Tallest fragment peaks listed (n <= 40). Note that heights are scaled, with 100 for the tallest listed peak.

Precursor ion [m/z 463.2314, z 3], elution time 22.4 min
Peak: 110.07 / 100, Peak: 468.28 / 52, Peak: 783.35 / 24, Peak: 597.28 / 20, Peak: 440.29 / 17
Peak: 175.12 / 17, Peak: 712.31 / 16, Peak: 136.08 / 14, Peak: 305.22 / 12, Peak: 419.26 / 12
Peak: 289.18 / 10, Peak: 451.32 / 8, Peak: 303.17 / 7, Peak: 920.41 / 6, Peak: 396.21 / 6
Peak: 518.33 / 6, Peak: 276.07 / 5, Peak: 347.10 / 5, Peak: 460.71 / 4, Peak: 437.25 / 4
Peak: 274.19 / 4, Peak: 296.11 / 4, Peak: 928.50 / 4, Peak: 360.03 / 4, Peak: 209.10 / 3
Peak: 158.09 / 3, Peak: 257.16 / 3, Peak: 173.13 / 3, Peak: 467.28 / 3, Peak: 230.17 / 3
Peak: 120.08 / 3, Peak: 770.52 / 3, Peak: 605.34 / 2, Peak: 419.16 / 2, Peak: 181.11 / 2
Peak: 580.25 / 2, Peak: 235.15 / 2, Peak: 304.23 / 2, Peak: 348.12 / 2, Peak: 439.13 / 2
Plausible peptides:
  [+304.2071]-YHADC[+57.0215]YVR [0.99]
Calculated mass: 1386.6675 Da | Precursor error: +3.5 ppm | Backbone bonds with an ion: 7 of 7 | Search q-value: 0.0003 | Taxon: Mus musculus
Marked peaks: 110.07: imm H | 136.08: imm Y | 158.09: y1-NH3+ | 175.12: y1+ | 181.11: internal-HA-CO | 209.10: internal-HA | 257.16: y2-NH3+ | 274.19: y2+ | 276.07: internal-DC[+57.0215] | 303.17: b2++ | 305.22: tag ion | 347.10: internal-ADC[+57.0215] | 396.21: b4++ | 437.25: y3+ | 439.13: internal-DC[+57.0215]Y | 440.29: a1+ | 460.71: y7++ | 468.28: b1+ | 580.25: y4-NH3+ | 597.28: y4+ | 605.34: b2+ | 712.31: y5+ | 783.35: y6+ | 920.41: y7+

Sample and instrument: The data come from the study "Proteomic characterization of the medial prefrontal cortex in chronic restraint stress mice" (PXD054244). Derived from Mus musculus. Conditions of this sample: material: medial prefrontal cortex. Peptides were generated by digestion with trypsin. Instrument for these spectra: Orbitrap Fusion Lumos.